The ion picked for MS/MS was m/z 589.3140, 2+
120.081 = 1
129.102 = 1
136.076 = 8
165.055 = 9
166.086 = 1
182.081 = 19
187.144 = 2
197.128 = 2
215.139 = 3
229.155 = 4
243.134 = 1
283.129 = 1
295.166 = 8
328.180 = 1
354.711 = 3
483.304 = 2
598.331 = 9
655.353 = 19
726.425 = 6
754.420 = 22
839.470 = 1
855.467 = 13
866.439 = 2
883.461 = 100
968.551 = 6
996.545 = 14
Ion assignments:
mz,ion
182.08,y1
295.17,y2
483.30,b4
598.33,b5
655.35,b6
328.18,b6^2+
754.42,b7
883.46,b8
996.55,b9
866.44,b8-NH3
726.43,a7
855.47,a8
968.55,a9
215.14,internal-EI-CO
243.13,internal-EI
136.08,immonium Y
Potential peptides:
1. RLNVDGVEIY (confidence 0.99)
Modified residues: none
Calculated monoisotopic mass: 1176.6139 Da
Mass error: -0.4 ppm
Matched intensity: 90%
Bond coverage: 6 of 9
From protein: Phosphatidylinositol 5-phosphate 4-kinase type-2 alpha (PIP4K2A, P48426)
Residues: 183-192
Species: Homo sapiens
Measured neutral mass: 1176.613 Da
Stretches of unproven order: R1-V4

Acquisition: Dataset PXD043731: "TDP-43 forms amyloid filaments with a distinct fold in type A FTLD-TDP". Species: Homo sapiens. Proteolytic enzyme: chymotrypsin. MS instrument: Orbitrap Eclipse | fragmentation: HCD.